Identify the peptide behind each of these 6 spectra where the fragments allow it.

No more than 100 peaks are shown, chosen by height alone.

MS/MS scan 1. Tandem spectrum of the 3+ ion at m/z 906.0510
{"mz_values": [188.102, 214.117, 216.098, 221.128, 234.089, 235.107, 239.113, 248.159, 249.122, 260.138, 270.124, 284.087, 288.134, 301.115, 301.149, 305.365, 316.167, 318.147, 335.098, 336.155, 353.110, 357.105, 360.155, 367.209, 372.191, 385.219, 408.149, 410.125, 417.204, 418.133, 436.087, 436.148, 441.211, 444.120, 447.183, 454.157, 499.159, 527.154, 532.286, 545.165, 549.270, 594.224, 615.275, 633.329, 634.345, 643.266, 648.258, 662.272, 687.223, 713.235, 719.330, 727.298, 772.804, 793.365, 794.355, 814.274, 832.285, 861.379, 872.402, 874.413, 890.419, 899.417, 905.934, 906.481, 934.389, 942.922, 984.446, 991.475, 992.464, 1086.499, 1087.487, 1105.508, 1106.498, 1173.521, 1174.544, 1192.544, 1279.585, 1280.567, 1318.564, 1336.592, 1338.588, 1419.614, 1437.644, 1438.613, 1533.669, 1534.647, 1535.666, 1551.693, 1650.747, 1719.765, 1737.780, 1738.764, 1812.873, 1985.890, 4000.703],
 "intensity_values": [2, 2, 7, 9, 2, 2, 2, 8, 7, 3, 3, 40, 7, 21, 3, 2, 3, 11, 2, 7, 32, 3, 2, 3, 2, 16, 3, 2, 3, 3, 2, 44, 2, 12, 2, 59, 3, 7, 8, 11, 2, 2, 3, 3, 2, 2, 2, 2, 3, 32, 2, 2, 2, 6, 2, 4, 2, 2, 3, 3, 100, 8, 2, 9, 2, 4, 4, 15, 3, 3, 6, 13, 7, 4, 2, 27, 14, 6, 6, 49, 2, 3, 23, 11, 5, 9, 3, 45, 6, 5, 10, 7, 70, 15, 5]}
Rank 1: AN[Ammonia-loss]DC[Carbamidomethyl]TWTFSVNTGSSNTPC[Carbamidomethyl]TFHTK (0.70); alternatively something else (0.30)
Measured neutral mass: 2715.131 Da
Peak identities:
int NT-CO	188.102
int VN	214.117
int NT	216.098
int TF-CO	221.128
int FS	235.107
int HT	239.113
y2	248.159
int TF	249.122
int TW-CO	260.138
int TW-H2O	270.124
b3	284.087
int TW	288.134
int SVN	301.149
int TFS-H2O	318.147
int TFS	336.155
y3-H2O	367.209
y3	385.219
b4	444.120
b5-H2O	527.154
y4	532.286
b5	545.165
y5	633.329
int PC[Carbamidomethyl]TFH	643.266
b6-H2O	713.235
y13++	719.330
y6	793.365
b7-H2O	814.274
b7	832.285
y7-H2O	872.402
y7	890.419
y17++	942.922
y18-H2O++	984.446
y8	991.475
y19++	1086.499
y9-H2O	1087.487
y9	1105.508
y10-H2O	1174.544
y10	1192.544
y11	1279.585
y12-H2O	1318.564
y12	1336.592
y13-H2O	1419.614
y13	1437.644
y14-H2O	1533.669
y14-NH3	1534.647
y14	1551.693
y15	1650.747
y16-H2O	1719.765
y16	1737.780
y18	1985.890

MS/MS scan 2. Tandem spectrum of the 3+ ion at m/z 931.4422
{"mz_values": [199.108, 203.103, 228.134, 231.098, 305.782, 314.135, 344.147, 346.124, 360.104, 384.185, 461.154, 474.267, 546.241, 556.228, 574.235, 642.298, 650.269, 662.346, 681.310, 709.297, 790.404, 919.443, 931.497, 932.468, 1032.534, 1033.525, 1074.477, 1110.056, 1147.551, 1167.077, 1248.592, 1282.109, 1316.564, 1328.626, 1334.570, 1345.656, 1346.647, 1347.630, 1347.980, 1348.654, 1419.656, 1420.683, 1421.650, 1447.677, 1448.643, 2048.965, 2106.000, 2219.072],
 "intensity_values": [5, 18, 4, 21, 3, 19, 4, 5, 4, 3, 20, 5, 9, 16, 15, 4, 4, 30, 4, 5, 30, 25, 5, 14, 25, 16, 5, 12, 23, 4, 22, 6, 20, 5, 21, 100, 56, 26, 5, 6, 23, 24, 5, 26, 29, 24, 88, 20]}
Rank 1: no peptide assigned
Measured neutral mass: 2791.305 Da

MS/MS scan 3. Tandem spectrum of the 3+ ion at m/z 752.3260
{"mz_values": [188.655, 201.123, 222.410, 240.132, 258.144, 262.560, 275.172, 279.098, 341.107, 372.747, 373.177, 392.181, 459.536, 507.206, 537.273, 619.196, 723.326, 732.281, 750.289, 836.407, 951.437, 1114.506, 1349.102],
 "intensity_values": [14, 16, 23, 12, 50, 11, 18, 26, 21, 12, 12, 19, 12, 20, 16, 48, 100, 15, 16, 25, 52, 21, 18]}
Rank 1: EGN[Deamidated]GYDIYDLYDLGEFDQK (0.90)
Modified residues: deamidation on N3 | Monoisotopic mass: 2253.9590 Da | Intensity explained: 79% | Measured neutral mass: 2253.956 Da | Residues the ladder does not order: E1-I7, Y8-L10, G14-E15, F16-D17, Q18-K19
Peak identities:
y2-NH3	258.144
y2	275.172
int YD	279.098
b4-H2O	341.107
y3-NH3	373.177
int YDI	392.181
int DIYD	507.206
y4	537.273
b6-H2O	619.196
y6	723.326
b7-H2O	732.281
b7	750.289
y7	836.407
y8	951.437
y9	1114.506

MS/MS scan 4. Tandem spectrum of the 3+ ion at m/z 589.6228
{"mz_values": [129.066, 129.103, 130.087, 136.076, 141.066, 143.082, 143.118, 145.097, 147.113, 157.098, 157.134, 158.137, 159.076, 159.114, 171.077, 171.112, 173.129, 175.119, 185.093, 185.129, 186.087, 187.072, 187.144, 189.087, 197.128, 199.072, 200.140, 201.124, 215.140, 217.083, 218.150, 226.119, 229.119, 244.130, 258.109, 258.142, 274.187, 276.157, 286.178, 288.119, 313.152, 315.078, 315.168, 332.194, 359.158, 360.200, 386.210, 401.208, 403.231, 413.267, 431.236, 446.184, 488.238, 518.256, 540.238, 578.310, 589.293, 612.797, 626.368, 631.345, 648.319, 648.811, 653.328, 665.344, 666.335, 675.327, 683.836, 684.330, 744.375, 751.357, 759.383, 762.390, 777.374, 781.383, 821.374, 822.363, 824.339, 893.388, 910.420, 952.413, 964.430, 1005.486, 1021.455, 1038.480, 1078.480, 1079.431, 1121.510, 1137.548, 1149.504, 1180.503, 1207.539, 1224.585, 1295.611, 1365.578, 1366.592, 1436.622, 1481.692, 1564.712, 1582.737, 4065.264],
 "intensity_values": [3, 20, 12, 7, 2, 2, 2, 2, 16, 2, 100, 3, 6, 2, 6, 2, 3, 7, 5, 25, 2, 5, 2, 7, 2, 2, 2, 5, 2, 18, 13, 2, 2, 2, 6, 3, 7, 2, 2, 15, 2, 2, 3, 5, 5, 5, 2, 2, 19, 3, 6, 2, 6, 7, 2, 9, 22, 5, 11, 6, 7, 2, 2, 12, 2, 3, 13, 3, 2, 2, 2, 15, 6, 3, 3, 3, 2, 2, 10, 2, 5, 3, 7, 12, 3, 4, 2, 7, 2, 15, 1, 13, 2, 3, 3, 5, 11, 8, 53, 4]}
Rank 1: AITDAASVQEQLDANAK, carrying a sodium ion in place of a proton (+21.982 Da) at an undetermined site (0.90)
Measured neutral mass: 1765.847 Da
Peak identities:
y1-H2O	129.103
y1-NH3	130.087
int AS-H2O	141.066
int AA	143.082
y1	147.113
a2	157.134
a2 isotope	158.137
int AS	159.076
b2	185.129
int AN	186.087
int DA	187.072
int IT-CO	187.144
int TD-CO	189.087
int IT-H2O	197.128
int TD-H2O	199.072
y2-H2O	200.140
y2-NH3	201.124
int IT	215.140
int TD	217.083
y2	218.150
int QE	258.109
b3	286.178
int TDA	288.119
y3-NH3	315.168
y3	332.194
int TDAA	359.158
y4-NH3	386.210
b4	401.208
y4	403.231
y5	540.238
y11++	612.797
y12++	648.319
y6	653.328
y13-NH3++	675.327
y13++	683.836
y7	781.383
y8-NH3	893.388
y8	910.420
y9-NH3	1021.455
y9	1038.480
y10	1137.548
y11-NH3	1207.539
y11	1224.585
y12	1295.611
y14	1481.692
y15-H2O	1564.712
y15	1582.737

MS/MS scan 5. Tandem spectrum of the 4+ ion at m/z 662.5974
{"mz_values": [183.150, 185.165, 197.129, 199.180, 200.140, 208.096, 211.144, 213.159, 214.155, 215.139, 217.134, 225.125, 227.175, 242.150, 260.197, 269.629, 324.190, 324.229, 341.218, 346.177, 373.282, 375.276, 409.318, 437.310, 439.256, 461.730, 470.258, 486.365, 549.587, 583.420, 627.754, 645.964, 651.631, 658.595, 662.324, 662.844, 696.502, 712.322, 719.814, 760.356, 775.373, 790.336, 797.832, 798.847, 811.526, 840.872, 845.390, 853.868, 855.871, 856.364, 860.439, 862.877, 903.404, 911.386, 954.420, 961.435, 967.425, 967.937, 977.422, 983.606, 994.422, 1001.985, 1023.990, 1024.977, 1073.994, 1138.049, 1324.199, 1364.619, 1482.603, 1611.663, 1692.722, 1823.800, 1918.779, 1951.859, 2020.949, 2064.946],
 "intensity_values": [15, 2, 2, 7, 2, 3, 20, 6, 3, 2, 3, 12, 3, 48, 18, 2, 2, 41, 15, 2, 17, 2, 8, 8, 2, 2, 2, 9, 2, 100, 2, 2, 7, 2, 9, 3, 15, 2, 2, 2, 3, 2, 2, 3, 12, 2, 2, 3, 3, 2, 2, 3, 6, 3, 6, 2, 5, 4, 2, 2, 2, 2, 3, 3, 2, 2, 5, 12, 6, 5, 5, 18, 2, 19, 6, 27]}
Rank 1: LQVLEPFTPWDGKDATDLPILIK + a calcium ion in place of two protons (+37.947 Da) (site open) (0.90)
Measured neutral mass: 2646.360 Da
Peak identities:
int LP-CO	183.150
int VL-CO	185.165
int IL-CO	199.180
int LP	211.144
int VL	213.159
a2	214.155
b2-NH3	225.125
int IL	227.175
b2	242.150
y2	260.197
b3-NH3	324.190
int LPI	324.229
b3	341.218
int PFT	346.177
y3	373.282
int LPIL	437.310
int VLEP	439.256
int QVLE	470.258
y4	486.365
y5	583.420
y6	696.502
b13++	775.373
y7	811.526
y15++	860.439
b17-H2O++	967.425
y9	983.606
b18-H2O++	1023.990
b20++	1138.049
b11	1364.619
b17	1951.859
b18	2064.946

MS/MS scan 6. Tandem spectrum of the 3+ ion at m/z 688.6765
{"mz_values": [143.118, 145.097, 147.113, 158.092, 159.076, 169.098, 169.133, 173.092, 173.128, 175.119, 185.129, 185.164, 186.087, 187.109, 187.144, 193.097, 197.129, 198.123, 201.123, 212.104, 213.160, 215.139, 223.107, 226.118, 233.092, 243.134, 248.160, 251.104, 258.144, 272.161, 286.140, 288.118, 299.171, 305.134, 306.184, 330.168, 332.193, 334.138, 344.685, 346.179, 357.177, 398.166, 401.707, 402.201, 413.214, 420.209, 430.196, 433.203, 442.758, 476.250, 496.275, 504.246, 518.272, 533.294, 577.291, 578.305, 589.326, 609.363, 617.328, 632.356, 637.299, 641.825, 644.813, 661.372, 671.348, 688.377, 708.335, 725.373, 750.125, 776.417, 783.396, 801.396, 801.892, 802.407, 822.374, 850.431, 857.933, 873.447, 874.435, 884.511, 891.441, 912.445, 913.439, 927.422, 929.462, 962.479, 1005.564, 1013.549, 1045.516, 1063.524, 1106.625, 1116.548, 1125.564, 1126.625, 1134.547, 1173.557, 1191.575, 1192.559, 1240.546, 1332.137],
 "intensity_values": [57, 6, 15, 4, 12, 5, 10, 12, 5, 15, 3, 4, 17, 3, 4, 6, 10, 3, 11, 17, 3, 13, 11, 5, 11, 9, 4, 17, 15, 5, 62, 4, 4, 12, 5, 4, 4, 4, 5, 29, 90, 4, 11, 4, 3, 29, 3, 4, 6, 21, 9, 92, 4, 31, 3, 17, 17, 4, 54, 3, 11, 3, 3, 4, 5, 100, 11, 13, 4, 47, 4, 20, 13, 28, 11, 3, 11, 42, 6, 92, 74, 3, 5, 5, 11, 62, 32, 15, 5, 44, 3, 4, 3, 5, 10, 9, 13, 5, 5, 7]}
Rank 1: [Carbamidomethyl]-IDAFIANAGATADSGVIDGTK (0.75); alternatively something else (0.25)
Measured neutral mass: 2063.008 Da
Peak identities:
a1	143.118
int AT-CO	145.097
y1	147.113
int AN-CO	158.092
int GT	159.076
int AT	173.092
int IA	185.129
int VI-CO	185.164
int AN	186.087
int VI	213.160
y2	248.160
a2	258.144
b2	286.140
int TAD	288.118
int IAN	299.171
int DAF	334.138
b3	357.177
y4-H2O	402.201
y4	420.209
a4	476.250
b4	504.246
y5	533.294
b5	617.328
y6	632.356
y8	776.417
b7	802.407
b8	873.447
y9	891.441
b9-NH3	913.439
y10	962.479
y11-H2O	1045.516
y11	1063.524
y12-H2O	1116.548
y13	1191.575

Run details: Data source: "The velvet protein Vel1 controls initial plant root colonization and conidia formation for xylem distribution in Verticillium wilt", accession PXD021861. The sample comes from Verticillium dahliae JR2. Peptides were produced with trypsin as the protease. The instrument in this experiment was Q Exactive HF. Multiply charged fragments may be listed at their singly charged m/z, since the data were charge-deconvoluted.